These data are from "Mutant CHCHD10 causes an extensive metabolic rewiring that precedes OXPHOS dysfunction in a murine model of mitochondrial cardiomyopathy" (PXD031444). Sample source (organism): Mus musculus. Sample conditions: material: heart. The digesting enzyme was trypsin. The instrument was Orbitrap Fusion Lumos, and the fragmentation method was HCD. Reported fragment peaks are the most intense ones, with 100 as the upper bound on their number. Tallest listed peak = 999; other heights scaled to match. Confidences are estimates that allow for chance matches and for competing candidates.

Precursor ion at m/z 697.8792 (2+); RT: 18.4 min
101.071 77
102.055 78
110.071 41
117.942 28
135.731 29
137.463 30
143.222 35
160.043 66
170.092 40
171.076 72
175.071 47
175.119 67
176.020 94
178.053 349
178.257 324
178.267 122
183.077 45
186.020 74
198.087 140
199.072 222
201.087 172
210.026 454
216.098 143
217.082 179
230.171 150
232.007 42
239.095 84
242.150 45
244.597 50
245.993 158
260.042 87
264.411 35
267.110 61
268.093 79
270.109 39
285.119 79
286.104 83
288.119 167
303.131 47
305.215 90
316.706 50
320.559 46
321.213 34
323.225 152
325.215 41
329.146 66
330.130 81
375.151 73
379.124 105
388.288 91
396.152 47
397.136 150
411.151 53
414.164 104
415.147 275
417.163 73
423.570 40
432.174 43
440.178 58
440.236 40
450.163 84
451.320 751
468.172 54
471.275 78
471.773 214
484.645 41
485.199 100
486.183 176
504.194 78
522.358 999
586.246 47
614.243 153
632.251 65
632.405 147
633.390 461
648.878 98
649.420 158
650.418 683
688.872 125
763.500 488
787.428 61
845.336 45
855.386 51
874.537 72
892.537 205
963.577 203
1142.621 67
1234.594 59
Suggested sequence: QSSEAEIQAK[TMTpro]
Match confidence: 99%
PTMs: a TMTpro tag on K10 | Formula: C52[13C]7H100N14[15N]2O22 | Intensity explained: 60% | Bond coverage: 8 of 9 | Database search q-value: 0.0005 | Species: Mus musculus | Observed mass: 1393.744 Da | Stretches of unproven order: Q1-S2
Labelled peaks:
| m/z | ion |
|---|---|
| 101.071 | a1 |
| 102.055 | immonium E |
| 175.071 | internal SS |
| 183.077 | internal EA-H2O |
| 198.087 | b2-H2O |
| 199.072 | b2-NH3 |
| 201.087 | internal EA |
| 216.098 | b2 |
| 217.082 | internal SE |
| 242.150 | internal IQ |
| 270.109 | internal SEA-H2O |
| 285.119 | b3-H2O |
| 286.104 | b3-NH3 |
| 288.119 | internal SEA |
| 303.131 | b3 |
| 305.215 | tag ion |
| 330.130 | internal EAE |
| 375.151 | internal SSEA |
| 414.164 | b4-H2O |
| 415.147 | b4-NH3 |
| 417.163 | internal SEAE |
| 432.174 | b4 |
| 451.320 | y1 |
| 485.199 | b5-H2O |
| 486.183 | b5-NH3 |
| 522.358 | y2 |
| 614.243 | b6-H2O |
| 632.251 | b6 |
| 632.405 | y3-H2O |
| 633.390 | y3-NH3 |
| 650.418 | y3 |
| 688.872 | precursor-H2O++ |
| 763.500 | y4 |
| 855.386 | b8-H2O |
| 874.537 | y5-H2O |
| 892.537 | y5 |
| 963.577 | y6 |